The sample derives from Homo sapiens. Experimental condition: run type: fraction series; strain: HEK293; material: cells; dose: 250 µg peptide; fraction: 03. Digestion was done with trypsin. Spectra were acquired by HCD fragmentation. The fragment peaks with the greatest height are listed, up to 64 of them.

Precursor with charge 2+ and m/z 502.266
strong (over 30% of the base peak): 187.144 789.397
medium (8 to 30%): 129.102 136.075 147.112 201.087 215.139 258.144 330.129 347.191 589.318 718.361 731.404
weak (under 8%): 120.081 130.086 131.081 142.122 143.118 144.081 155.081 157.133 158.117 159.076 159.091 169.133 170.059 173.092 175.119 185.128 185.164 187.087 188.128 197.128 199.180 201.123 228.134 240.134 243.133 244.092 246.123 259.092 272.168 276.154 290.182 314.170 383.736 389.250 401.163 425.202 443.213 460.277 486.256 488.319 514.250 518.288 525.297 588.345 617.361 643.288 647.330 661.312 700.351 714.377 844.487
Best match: TIAEQ[+0.9840]LAEK
Certainty: 99%
Elemental formula: C43H74N10O17; Monoisotopic mass: 1002.5233 Da; Bond coverage: 7 of 8; Neutral mass: 1002.517 Da
Peak assignments:
129.102 y1-H2O+
130.086 y1-NH3+
147.112 y1+
157.133 internal-IA-CO
173.092 internal-AE-CO
185.128 internal-IA
187.144 a2+
197.128 b2-H2O+
201.087 internal-AE
215.139 b2+
243.133 internal-Q[+0.9840]L
258.144 y2-H2O+
259.092 internal-EQ[+0.9840]
276.154 y2+
314.170 internal-IAE
330.129 internal-AEQ[+0.9840]
347.191 y3+
443.213 internal-IAEQ[+0.9840]
460.277 y4+
589.318 y5+
700.351 y6-H2O+
718.361 y6+
789.397 y7+